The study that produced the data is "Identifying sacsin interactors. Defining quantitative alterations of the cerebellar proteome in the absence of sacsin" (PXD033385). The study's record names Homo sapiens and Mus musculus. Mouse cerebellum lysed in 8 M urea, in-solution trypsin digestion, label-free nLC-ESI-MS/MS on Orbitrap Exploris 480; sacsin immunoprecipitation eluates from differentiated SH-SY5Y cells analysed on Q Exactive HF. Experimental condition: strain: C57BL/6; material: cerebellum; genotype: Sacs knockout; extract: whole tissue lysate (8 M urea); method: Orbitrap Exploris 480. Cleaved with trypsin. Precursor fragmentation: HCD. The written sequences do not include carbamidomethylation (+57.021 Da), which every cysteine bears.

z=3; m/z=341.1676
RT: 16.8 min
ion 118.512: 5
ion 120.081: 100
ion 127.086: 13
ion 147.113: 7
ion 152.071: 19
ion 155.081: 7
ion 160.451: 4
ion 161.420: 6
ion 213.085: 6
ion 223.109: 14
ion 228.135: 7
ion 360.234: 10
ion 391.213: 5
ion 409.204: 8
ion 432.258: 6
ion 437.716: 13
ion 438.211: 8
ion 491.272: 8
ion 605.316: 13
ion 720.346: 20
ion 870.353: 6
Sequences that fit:
1. FGPDNMGRK [99%]
Modified residues: none
Theoretical neutral mass: 1020.4811 Da
Error: -0.1 ppm
Explained intensity: 72%
Cleavages seen: 7 of 8
Protein match: A-kinase anchor protein 8 (Akap8, Q9DBR0)
Location: 293-301
Measured neutral mass: 1020.481 Da
Stretches of unproven order: G7-R8
Annotated peaks: y1 (147.11); y3 (360.23); y4 (491.27); y5 (605.32); y6 (720.35); y7(2+) (409.20); y8(2+) (437.72); internal GP-CO (127.09); internal GP (155.08); internal PD (213.09); Imm-F (120.08)